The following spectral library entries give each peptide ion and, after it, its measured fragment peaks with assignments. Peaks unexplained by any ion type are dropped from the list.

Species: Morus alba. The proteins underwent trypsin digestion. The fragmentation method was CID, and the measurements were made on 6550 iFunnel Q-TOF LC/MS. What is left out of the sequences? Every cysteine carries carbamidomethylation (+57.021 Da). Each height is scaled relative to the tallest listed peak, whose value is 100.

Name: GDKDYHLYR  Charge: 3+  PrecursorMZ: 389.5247
(86.097 | 44) = Imm-L/I
(145.060 | 24) = a2
(175.118 | 31) = y1
(294.671 | 48) = y4 2+
(358.655 | 38) = b6 2+
(376.201 | 77) = y5 2+
(383.859 | 35) = precursor-NH3 3+
(416.182 | 77) = b4
(451.263 | 100) = y3
(716.313 | 19) = b6
(866.430 | 14) = y6
Estimated confidence: strong, 90%